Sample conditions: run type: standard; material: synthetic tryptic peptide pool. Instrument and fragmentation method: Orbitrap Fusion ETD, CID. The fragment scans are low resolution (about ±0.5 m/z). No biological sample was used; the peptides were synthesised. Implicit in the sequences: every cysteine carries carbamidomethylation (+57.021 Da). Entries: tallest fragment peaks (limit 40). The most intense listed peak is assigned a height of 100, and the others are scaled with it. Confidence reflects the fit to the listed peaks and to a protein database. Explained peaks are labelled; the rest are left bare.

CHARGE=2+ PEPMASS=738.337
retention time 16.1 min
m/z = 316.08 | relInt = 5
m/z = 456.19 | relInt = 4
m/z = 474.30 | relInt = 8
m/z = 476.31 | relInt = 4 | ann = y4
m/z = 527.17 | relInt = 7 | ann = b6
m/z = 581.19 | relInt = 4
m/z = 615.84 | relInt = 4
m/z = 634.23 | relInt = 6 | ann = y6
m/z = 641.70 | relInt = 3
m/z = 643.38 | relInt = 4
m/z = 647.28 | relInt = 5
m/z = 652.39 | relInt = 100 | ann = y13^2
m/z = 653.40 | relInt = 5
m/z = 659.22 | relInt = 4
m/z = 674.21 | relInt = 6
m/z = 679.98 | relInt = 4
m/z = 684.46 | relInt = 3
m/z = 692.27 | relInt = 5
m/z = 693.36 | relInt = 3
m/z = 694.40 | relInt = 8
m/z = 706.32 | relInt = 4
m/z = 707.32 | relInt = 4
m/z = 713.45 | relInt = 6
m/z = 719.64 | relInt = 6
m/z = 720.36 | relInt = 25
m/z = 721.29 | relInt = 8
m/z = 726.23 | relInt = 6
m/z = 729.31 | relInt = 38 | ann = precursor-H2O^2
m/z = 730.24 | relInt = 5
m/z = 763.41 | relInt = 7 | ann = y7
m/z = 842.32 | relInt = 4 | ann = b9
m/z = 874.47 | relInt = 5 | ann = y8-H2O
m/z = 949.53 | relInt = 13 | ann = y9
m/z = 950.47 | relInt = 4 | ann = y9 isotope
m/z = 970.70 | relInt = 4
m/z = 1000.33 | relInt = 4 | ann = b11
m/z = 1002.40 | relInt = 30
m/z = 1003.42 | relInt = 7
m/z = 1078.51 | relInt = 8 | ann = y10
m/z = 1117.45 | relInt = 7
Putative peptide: GDPGAEGEEGTTTVR (highly likely, 90%)
Formula: C58H94N18O27
Calculated mass: 1474.6536 Da
Share of listed intensity explained: 52%
Bond coverage: 6 of 14
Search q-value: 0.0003
Measured neutral mass: 1474.659 Da